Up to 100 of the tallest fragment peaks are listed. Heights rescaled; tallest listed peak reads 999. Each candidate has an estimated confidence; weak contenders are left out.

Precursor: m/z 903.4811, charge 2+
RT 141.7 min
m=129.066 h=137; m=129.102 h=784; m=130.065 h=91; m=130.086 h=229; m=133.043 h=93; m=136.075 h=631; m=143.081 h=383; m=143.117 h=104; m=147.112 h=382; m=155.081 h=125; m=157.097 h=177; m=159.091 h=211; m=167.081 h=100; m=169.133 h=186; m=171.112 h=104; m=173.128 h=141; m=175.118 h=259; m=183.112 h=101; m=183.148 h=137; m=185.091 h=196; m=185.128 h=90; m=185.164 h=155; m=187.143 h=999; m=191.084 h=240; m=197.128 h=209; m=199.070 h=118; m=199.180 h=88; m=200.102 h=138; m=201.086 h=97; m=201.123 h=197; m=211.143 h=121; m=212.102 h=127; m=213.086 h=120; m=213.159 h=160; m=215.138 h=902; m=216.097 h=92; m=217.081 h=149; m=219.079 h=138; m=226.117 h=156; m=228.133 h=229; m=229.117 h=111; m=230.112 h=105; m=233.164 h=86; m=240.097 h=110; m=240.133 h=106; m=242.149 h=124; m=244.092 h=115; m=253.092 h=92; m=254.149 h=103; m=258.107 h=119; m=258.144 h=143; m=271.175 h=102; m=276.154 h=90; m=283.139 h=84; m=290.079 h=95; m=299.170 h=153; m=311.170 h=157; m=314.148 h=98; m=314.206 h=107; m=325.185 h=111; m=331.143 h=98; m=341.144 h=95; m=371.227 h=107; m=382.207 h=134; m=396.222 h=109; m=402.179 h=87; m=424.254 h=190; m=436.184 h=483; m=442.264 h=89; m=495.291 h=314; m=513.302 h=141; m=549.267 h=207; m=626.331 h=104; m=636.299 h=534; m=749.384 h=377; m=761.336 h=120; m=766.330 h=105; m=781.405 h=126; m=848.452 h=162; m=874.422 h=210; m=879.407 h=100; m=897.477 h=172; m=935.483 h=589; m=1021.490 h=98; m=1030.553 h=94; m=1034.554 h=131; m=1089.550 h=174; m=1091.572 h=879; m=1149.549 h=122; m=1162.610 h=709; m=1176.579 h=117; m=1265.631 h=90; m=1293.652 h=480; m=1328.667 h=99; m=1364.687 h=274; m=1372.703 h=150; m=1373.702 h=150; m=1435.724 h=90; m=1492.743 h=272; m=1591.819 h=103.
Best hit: TIVGAAMAGVSVLSLC[Carbamidomethyl]EK
ID confidence: very high
Other possibilities: n/a
Precursor error: +2.7 ppm
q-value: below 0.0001
Protein: Proliferation-associated 2G4, b (pa2g4b, A0A671VN43)
Protein positions: 34-51
Peak identities: int(GA) = 129.066, y1-H2O = 129.102, y1-NH3 = 130.086, imm. C(cam) = 133.043, int(AA) = 143.081, y1 = 147.112, int(VG) = 157.097, int(LS-CO) = 173.128, int(LS-H2O) = 183.112, int(IV-CO) = 185.164, a2 = 187.143, b2-H2O = 197.128, int(GAA) = 200.102, int(LS) = 201.123, int(IV) = 213.159, b2 = 215.138, int(VGA) = 228.133, y2-H2O = 258.144, y2 = 276.154, int(C[Carbamidomethyl]E) = 290.079, int(VGAA) = 299.170, b3 = 314.206, int(GAAM) = 331.143, b4 = 371.227, b5-H2O = 424.254, y3 = 436.184, b5 = 442.264, b6-H2O = 495.291, b6 = 513.302, y4 = 549.267, b7-H2O = 626.331, y5 = 636.299, y6 = 749.384, y7 = 848.452, y8 = 935.483, y9 = 1034.554, y10 = 1091.572, y11 = 1162.610, y12 = 1293.652, y13 = 1364.687, y14 = 1435.724, y15 = 1492.743, y16 = 1591.819

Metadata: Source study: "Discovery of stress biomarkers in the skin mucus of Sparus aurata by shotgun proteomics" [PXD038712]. The analysed material came from Sparus aurata. Sample details: material: skin mucus; treatment: hypoxia. enzyme=trypsin. Analysis was carried out on Q Exactive.